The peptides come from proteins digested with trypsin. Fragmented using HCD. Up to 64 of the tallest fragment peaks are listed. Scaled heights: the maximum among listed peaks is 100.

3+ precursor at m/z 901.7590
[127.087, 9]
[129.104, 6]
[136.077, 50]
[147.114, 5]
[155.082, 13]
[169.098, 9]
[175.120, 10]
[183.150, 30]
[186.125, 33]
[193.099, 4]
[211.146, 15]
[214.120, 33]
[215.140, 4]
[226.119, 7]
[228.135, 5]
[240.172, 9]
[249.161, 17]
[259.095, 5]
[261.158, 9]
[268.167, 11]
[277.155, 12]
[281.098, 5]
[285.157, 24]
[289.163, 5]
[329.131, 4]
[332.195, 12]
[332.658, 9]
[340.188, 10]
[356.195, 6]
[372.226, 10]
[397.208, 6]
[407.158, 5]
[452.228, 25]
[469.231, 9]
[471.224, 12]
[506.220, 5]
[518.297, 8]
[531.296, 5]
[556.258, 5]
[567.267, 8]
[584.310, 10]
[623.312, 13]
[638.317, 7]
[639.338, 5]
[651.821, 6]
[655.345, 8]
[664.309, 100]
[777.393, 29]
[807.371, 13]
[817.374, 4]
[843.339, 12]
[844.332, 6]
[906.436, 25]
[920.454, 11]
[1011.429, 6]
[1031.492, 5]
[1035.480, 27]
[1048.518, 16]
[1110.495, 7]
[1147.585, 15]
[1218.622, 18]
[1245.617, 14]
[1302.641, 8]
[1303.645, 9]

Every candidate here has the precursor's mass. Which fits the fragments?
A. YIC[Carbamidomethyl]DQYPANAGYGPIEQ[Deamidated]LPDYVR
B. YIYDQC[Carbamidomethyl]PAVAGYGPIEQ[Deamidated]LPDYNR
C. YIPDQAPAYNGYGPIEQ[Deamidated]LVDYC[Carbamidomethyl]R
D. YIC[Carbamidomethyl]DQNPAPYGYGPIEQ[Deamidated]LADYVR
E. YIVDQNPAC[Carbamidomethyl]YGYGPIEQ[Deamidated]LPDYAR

B, peptide YIYDQC[Carbamidomethyl]PAVAGYGPIEQ[Deamidated]LPDYNR. The number of matched b and y ions is 4 for A, 16 for B, 2 for C, 3 for D and 2 for E.

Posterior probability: 99%
Interpreted peaks: {"y1": 175.12, "y2": 289.16, "y3": 452.23, "y5": 664.31, "y5²⁺": 332.66, "y6": 777.39, "y7": 906.44, "y8": 1035.48, "y10": 1245.62, "y10²⁺": 623.31, "y11": 1302.64, "y11²⁺": 651.82, "b2": 277.16, "b6": 843.34, "b8": 1011.43, "b9": 1110.50, "a2": 249.16, "int(GP-CO)": 127.09, "int(GP)": 155.08, "int(PA)": 169.10, "int(PI-CO)": 183.15, "int(PI)": 211.15, "int(VAG)": 228.14, "int(EQ[Deamidated])": 259.10, "int(PAV)": 268.17, "int(C[Carbamidomethyl]PA)": 329.13, "int(PIE)": 340.19, "int(GPIE)": 397.21, "int(YDQ)": 407.16, "int(PIEQ[Deamidated])": 469.23, "Imm-Y": 136.08, "y11 iso1": 1303.65}